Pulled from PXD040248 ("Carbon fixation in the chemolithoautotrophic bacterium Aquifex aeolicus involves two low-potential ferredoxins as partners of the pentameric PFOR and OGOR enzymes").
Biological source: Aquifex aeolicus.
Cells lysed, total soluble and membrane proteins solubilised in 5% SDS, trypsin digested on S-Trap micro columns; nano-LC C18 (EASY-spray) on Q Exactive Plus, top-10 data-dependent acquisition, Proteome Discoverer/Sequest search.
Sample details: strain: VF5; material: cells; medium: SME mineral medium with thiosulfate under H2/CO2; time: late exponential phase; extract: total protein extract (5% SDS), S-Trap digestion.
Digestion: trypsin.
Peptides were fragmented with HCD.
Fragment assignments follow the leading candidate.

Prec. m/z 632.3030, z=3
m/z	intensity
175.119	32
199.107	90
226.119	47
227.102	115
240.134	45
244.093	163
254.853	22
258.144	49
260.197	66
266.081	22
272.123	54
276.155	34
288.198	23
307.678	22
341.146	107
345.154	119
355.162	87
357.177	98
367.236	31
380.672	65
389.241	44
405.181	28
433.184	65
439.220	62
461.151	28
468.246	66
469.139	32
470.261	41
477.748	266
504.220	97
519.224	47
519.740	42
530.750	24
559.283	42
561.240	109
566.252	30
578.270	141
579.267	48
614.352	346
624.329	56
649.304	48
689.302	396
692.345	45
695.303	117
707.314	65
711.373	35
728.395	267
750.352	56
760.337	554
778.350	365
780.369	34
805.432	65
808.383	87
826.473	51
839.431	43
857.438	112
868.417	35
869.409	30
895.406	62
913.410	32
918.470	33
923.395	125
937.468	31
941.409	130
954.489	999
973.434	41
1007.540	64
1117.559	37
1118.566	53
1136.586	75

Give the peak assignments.
260.197 (y2), 389.241 (y3), 614.352 (y5), 307.678 (y5++), 728.395 (y6), 857.438 (y7), 954.489 (y8), 477.748 (y8++), 1117.559 (y9), 559.283 (y9++), 227.102 (b2), 707.314 (b7), 778.350 (b8), 941.409 (b9), 519.740 (b10++), 711.373 (y6-NH3), 839.431 (y7-H2O), 937.468 (y8-NH3), 433.184 (b4-H2O), 504.220 (b5-H2O), 561.240 (b6-H2O), 689.302 (b7-H2O), 345.154 (b7-H2O++), 760.337 (b8-H2O), 380.672 (b8-H2O++), 923.395 (b9-H2O), 199.107 (a2), 750.352 (a8), 226.119 (internal PQ), 244.093 (internal EN), 341.146 (internal PEN), 355.162 (internal PQE), 468.246 (internal PQEL), 578.270 (internal PSHAGQ), 695.303 (internal PENPQE)

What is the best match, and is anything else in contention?
EPSHAGQAYPENPQELK
Match probability: 0.99
Next best: none close
Probable second peptide in the scan: KEGVDVVVYEK, 2+, precursor 632.84. Ions: 258.144 (b2), 276.155 (y2), 439.220 (y3), 826.473 (b8), 1007.540 (y9), 1136.586 (y10)